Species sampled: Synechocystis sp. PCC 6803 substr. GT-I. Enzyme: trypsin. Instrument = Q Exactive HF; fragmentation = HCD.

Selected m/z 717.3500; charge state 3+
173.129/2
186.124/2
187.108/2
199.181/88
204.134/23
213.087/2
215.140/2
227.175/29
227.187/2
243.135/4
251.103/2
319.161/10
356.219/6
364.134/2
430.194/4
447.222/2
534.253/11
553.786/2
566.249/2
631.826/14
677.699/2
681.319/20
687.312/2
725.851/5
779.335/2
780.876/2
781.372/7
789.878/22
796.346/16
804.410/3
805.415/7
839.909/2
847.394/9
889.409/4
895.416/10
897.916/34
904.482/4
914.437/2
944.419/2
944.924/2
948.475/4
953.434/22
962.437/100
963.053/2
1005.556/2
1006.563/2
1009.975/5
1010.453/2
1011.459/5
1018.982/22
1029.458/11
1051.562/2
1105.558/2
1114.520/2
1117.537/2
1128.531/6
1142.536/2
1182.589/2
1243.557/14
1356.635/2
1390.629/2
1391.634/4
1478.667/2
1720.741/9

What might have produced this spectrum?
IIETDQGRLNDVDFSQDGK
P(correct): 99%
Other contenders: nothing close

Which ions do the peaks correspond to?
186.124 [y2-H2O]; 187.108 [y2-NH3]; 199.181 [a2]; 204.134 [y2]; 215.140 [internal IE-CO]; 227.175 [b2]; 243.135 [internal IE]; 319.161 [y3]; 356.219 [b3]; 430.194 [y4-NH3]; 447.222 [y4]; 534.253 [y5]; 681.319 [y6]; 725.851 [y13++]; 780.876 [y14-H2O++]; 781.372 [y14-NH3++]; 789.878 [y14++]; 796.346 [y7]; 847.394 [y15++]; 889.409 [y16-NH3++]; 895.416 [y8]; 897.916 [y16++]; 953.434 [y17-H2O++]; 962.437 [y17++]; 1009.975 [y18-H2O++]; 1018.982 [y18++]

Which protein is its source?
Uncharacterized WD repeat-containing protein slr1410 (slr1410, P73595), residues 217 to 235.

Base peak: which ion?
m/z 962.437 represents y17++, namely the last 17 residues (ETDQGRLNDVDFSQDGK), charge 2+.

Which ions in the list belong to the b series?
b2 and b3.

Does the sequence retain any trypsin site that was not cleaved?
Missed after R8; count 1.